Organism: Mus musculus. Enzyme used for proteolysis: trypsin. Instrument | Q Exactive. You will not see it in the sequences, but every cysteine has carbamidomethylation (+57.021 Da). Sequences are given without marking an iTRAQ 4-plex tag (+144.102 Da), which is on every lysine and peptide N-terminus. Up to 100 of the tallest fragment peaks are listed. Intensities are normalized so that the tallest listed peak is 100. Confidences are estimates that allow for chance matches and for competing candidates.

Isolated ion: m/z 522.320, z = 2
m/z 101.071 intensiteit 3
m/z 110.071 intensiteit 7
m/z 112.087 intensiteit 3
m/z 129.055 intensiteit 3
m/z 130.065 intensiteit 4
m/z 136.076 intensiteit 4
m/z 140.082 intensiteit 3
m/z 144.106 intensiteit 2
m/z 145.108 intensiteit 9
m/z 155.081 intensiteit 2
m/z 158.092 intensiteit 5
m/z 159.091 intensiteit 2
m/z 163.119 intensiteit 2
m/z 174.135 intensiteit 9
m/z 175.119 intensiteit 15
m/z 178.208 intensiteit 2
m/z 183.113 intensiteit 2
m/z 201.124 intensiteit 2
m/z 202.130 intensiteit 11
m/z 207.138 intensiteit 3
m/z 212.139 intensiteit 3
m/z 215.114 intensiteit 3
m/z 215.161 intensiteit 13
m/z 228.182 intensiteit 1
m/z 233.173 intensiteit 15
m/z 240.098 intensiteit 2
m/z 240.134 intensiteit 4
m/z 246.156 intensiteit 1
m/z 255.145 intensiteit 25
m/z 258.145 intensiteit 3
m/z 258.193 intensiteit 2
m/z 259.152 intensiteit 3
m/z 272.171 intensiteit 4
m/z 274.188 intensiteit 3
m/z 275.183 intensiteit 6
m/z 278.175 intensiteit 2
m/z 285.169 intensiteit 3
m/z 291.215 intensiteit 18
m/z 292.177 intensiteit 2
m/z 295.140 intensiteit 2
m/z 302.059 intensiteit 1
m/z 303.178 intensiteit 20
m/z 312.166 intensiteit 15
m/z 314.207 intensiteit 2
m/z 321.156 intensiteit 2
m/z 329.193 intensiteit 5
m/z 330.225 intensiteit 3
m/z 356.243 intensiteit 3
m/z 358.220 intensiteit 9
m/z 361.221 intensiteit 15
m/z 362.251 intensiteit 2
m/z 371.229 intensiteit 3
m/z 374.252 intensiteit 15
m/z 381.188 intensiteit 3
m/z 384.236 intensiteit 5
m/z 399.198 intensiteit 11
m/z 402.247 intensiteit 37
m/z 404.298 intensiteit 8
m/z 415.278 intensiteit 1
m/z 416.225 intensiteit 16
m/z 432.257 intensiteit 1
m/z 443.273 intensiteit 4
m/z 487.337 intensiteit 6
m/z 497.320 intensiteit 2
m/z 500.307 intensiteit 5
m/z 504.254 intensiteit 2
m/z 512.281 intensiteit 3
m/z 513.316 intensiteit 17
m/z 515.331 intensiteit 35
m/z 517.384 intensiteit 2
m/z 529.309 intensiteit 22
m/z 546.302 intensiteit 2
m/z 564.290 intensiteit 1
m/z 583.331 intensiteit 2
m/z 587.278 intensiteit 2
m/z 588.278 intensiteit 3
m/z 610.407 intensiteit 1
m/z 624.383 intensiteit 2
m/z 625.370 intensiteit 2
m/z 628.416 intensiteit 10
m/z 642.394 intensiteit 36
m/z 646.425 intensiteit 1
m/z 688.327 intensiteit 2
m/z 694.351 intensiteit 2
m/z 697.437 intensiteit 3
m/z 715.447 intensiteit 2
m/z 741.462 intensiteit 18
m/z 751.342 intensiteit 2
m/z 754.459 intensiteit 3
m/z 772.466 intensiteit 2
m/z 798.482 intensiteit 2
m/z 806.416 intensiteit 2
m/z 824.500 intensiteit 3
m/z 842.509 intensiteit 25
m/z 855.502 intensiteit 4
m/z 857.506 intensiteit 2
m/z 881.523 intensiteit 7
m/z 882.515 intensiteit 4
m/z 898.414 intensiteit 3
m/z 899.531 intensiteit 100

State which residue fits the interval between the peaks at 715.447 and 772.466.
Gap 57.019: glycine (G), residue mass 57.021.

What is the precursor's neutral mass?
1042.625 Da; that is (m/z − 1.00728) times 2.

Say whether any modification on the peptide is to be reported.
No modification to report.

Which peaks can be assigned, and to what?
175.119 [y1]; 272.171 [y2]; 329.193 [y3]; 416.225 [y4]; 529.309 [y5]; 642.394 [y6]; 741.462 [y7]; 842.509 [y8]; 202.130 [b1]; 303.178 [b2]; 402.247 [b3]; 515.331 [b4]; 628.416 [b5]; 715.447 [b6]; 772.466 [b7]; 158.092 [y1-NH3]; 255.145 [y2-NH3]; 312.166 [y3-NH3]; 399.198 [y4-NH3]; 512.281 [y5-NH3]; 624.383 [y6-H2O]; 625.370 [y6-NH3]; 824.500 [y8-H2O]; 285.169 [b2-H2O]; 384.236 [b3-H2O]; 497.320 [b4-H2O]; 610.407 [b5-H2O]; 697.437 [b6-H2O]; 754.459 [b7-H2O]; 174.135 [a1]; 275.183 [a2]; 374.252 [a3]; 487.337 [a4]; 513.316 [parent-H2O(2+)]; 155.081 [int. GP]; 183.113 [int. TV-H2O]; 201.124 [int. TV]; 240.134 [int. LSG-H2O]; 258.145 [int. LSG]; 314.207 [int. TVL]; 371.229 [int. LLSG]; 112.087 [R-NH3 immonium]; 145.108 [intact tag]

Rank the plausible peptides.
GTVLLSGPR
Chance of being right: 0.99

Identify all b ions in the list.
b1, b2, b3, b4, b5, b6 and b7.